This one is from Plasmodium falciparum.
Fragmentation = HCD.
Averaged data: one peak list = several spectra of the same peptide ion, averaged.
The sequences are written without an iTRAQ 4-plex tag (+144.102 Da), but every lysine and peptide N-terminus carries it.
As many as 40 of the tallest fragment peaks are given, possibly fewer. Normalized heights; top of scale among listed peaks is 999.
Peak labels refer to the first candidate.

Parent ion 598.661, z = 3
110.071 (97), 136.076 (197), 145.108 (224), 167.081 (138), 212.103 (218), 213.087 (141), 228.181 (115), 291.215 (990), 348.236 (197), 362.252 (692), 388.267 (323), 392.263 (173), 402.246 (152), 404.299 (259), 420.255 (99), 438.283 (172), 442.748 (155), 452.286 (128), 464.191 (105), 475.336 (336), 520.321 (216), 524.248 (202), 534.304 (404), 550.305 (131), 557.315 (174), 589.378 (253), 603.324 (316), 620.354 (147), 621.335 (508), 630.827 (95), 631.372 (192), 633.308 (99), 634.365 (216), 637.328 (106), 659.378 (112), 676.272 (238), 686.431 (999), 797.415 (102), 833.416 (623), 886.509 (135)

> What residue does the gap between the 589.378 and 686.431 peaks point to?
A difference of 97.053 is observed; it matches proline (P), residue mass 97.053.

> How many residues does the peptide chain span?
13 amino acid residues.

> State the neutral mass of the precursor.
1792.961 Da, the result of (m/z minus 1.00728) times 3.

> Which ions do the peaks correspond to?
291.215: y1 +K
362.252: y2 +A
475.336: y3 +I
589.378: y4 +N
686.431: y5 +P
534.304: b3 +FLE
621.335: b4 +S
833.416: b6 +PD
603.324: b4-H2O
212.103: internal PN
213.087: internal PD
145.108: tag ion

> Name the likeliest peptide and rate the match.
FLESPDFQPNIAK
Match confidence: firm, 99%